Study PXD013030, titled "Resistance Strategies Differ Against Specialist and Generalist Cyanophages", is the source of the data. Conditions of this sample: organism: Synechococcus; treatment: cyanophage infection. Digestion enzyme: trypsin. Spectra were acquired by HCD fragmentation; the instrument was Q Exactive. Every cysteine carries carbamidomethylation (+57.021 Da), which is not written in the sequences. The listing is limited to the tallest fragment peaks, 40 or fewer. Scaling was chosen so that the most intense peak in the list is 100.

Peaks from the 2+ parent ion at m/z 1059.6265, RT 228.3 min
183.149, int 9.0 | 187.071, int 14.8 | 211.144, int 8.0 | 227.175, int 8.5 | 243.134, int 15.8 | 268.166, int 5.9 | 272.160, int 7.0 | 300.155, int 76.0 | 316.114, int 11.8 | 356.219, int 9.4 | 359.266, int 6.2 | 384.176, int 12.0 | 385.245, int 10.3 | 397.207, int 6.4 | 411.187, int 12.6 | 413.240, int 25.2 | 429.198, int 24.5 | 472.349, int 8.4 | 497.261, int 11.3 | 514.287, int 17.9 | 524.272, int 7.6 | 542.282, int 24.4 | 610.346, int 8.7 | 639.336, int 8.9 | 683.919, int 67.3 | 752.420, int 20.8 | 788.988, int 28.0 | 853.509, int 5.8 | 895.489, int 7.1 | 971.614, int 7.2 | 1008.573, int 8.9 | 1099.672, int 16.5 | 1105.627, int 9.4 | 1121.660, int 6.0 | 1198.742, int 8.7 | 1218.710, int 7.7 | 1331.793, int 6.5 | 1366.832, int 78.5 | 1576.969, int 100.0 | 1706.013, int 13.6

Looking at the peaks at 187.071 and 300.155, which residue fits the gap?
Delta = 113.084; match: leucine or isoleucine (L/I) (residue mass 113.084).

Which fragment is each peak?
ion	m/z
y15	1576.97
y13	1366.83
b3	300.16
y13 2+	683.92
y15 2+	788.99
b4	413.24
b5	542.28
b7	752.42
a5	514.29
y10	1099.67
internal EL	243.13
b2	187.07
y16	1706.01
a4	385.25
internal ELL	356.22
internal PL-CO	183.15
b6	639.34
y11	1198.74
internal LL	227.18
y4	472.35
internal PL	211.14
b5-H2O	524.27
y9	971.61
a3	272.16
y3	359.27
internal PAV	268.17
y16 2+	853.51

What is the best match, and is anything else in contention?
GELLEPLPAVQESLAVLLVK (confident, 99%)

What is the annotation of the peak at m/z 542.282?
m/z 542.282 is due to b5, that is, the first 5 residues (GELLE), charge 1+.

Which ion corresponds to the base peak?
m/z 1576.969 represents y15, namely the last 15 residues (PLPAVQESLAVLLVK), charge 1+.

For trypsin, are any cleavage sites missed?
None were missed.